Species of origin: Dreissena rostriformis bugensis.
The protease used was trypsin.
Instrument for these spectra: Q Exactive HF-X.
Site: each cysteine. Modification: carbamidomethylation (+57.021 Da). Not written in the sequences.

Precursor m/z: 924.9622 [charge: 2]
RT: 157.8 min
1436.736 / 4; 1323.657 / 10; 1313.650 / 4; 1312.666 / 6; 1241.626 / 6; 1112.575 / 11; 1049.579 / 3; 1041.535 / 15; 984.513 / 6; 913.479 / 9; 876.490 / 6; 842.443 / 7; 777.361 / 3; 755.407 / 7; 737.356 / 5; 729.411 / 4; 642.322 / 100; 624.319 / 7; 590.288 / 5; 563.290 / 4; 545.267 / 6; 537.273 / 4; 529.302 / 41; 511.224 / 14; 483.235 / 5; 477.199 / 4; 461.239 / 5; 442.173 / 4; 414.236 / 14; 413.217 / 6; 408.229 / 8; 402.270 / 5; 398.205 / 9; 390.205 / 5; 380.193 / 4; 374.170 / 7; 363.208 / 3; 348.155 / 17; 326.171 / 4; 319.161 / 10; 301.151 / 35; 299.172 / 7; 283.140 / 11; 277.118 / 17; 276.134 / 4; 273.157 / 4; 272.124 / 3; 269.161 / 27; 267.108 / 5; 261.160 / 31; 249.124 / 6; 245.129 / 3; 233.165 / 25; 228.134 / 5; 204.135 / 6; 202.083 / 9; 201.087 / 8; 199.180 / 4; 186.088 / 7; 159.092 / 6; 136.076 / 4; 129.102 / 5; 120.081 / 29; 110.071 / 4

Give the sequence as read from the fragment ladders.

Taking the precursor at m/z 924.9622 with its charge of 2+, we get a neutral mass of 1847.910 Da.

Series: y; read from: C-terminus; start: water plus a proton (19.018):
y2 269.161: +250.143 = perhaps H + L/I (order unknown)
y3 398.205: +129.044 = E
y4 545.267: +147.062 = F
y5 642.322: +97.055 = P
y6 755.407: +113.085 = L/I
y7 842.443: +87.036 = S
y8 913.479: +71.036 = A
y9 984.513: +71.034 = A
y10 1041.535: +57.022 = G
y11 1112.575: +71.040 = A
y12 1241.626: +129.051 = E
y13 1312.666: +71.040 = A
Mass difference, last y ion to MH+: 536.25 = a gap, left open

b fragments, read from the N-terminus, starting with one proton (1.007):
b2 261.160: +260.153 = perhaps F + L/I (order unknown)
b3 408.229: +147.069 = F
b4 537.273: +129.044 = E
b6 737.356: +200.083 = perhaps A + E (order unknown)

That gives {260.153}FEAEAGAASLPFE{250.143}; these steps do not settle the rest. L = Leu or Ile.

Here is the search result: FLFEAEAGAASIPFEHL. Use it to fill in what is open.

The gap of 260.153 is FL, calculated 260.152.
The gap of 250.143 is HL, calculated 250.143.
The whole peptide comes to 1847.909 Da, against 1847.910 measured.

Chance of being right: 0.99
Marked peaks:
| m/z | ion |
|---|---|
| 269.16 | y2 |
| 398.21 | y3 |
| 545.27 | y4 |
| 642.32 | y5 |
| 755.41 | y6 |
| 842.44 | y7 |
| 913.48 | y8 |
| 984.51 | y9 |
| 1041.54 | y10 |
| 1112.58 | y11 |
| 1241.63 | y12 |
| 1312.67 | y13 |
| 261.16 | b2 |
| 408.23 | b3 |
| 537.27 | b4 |
| 737.36 | b6 |
| 380.19 | y3-H2O |
| 624.32 | y5-H2O |
| 590.29 | b5-H2O |
| 233.17 | a2 |
| 201.09 | EA internal |
| 245.13 | PF internal |
| 249.12 | FE-CO internal |
| 267.11 | EH internal |
| 272.12 | AEA internal |
| 277.12 | FE internal |
| 348.16 | FEA internal |
| 374.17 | PFE internal |
| 390.21 | LFE internal |
| 461.24 | LFEA internal |
| 477.20 | FEAE internal |
| 110.07 | H immonium |
| 120.08 | F immonium |